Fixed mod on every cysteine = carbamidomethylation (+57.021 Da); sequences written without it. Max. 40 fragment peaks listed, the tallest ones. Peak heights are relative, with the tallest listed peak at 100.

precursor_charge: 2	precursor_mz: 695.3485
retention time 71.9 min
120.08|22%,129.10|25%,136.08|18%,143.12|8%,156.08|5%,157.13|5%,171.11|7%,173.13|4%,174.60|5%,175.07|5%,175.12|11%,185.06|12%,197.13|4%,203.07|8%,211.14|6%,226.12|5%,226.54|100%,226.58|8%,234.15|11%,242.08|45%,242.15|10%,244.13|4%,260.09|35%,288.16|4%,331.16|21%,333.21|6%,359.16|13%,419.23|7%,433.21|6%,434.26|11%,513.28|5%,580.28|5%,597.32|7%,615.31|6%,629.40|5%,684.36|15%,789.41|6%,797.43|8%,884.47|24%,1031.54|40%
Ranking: {"DSGVFSLSYTVSK": "confident, 99%"}
PTMs: none; Chemical formula: C62H96N14O22; Precursor error: +0.1 ppm; Matched intensity: 61%; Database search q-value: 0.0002; Precursor neutral mass: 1388.682 Da; Stretches of unproven order: D1-S2, S12-K13
Fragment matches:
234.15 y2
333.21 y3
434.26 y4
597.32 y5
684.36 y6
797.43 y7
884.47 y8
1031.54 y9
203.07 b2
260.09 b3
359.16 b4
129.10 y1-H2O
185.06 b2-H2O
242.08 b3-H2O
175.07 a2
331.16 a4
226.12 internal SGV-H2O
244.13 internal SGV
288.16 internal SLS
120.08 imm(F)
136.08 imm(Y)

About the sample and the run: The sample material stems from Fomitopsis pinicola. Peptides were produced with trypsin as the protease. The data come from Orbitrap Exploris 480.